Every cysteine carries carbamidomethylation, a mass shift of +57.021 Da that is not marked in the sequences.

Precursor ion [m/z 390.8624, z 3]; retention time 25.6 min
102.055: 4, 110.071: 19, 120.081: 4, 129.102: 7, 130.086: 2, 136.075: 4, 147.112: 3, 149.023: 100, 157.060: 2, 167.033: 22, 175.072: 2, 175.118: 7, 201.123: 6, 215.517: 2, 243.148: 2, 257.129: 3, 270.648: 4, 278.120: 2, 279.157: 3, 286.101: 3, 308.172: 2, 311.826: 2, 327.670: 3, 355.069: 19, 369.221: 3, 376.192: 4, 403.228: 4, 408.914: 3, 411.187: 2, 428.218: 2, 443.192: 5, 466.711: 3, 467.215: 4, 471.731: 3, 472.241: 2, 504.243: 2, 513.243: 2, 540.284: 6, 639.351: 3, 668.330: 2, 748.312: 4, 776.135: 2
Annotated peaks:
y1	175.118
y3	403.228
y4	540.284
y4²⁺	270.648
y5	639.351
y7²⁺	428.218
y8²⁺	471.731
y6-NH3²⁺	376.192
a2	201.123
imm E	102.055
imm H	110.071
Best hit: VESSEVHVER
Chance of being right: 0.90
Modifications: none
Molecular formula: C48H79N15O19
Theoretical neutral mass: 1169.5677 Da
Precursor mass error: -2.0 ppm
Explained intensity: 22%
Backbone bonds with an ion: 6 of 9
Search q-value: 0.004
Source protein: Syntaxin-12 (STX12, Q86Y82)
Location: 223-232
Order taken from the database: V1-E2, S4-E5, V8-E9

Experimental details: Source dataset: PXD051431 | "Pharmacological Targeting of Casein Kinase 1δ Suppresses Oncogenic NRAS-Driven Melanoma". The sample was prepared from Homo sapiens. Experimental condition: material: cells; treatment: bait: FLAG-S-USP46; extract: tandem affinity purification (anti-FLAG then S-protein). Protein cleavage by trypsin. Run on Q Exactive, fragmented with HCD.